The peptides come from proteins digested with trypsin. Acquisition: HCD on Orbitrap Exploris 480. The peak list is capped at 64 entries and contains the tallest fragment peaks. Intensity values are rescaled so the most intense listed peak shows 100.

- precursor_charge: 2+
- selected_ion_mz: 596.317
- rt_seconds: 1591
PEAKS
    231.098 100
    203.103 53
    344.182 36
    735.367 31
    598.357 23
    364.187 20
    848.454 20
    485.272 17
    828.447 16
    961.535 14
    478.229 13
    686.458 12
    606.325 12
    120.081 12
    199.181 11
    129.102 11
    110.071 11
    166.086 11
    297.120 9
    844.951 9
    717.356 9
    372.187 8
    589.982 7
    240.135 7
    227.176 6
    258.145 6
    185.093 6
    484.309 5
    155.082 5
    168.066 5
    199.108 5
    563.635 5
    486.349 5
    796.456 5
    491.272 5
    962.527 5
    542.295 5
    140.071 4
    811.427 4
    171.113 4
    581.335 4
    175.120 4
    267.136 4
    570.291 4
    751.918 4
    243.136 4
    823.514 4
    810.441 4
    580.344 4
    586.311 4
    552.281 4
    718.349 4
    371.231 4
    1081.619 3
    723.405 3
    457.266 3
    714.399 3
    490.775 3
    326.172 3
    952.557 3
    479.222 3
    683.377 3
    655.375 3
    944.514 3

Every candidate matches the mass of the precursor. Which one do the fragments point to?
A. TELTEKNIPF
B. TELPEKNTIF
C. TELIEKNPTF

C, TELIEKNPTF. Matching the b and y ions to the spectrum gives 5 for A, 5 for B and 14 for C.

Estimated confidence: 0.99
Fragment matches: 120.08 = imm(F); 166.09 = y(1); 171.11 = int. PT-CO; 199.11 = int. PT; 199.18 = int. LI-CO; 203.10 = a(2); 227.18 = int. LI; 231.10 = b(2); 240.14 = int. EK-H2O; 243.14 = int. EL; 258.15 = int. EK; 267.14 = y(2); 326.17 = b(3)-H2O; 344.18 = b(3); 364.19 = y(3); 371.23 = int. IEK; 372.19 = int. EKN; 457.27 = b(4); 478.23 = y(4); 484.31 = int. LIEK; 485.27 = int. IEKN; 586.31 = b(5); 606.33 = y(5); 714.40 = b(6); 717.36 = y(6)-H2O; 735.37 = y(6); 810.44 = b(7)-H2O; 811.43 = b(7)-NH3; 828.45 = b(7); 848.45 = y(7); 944.51 = y(8)-NH3; 961.54 = y(8)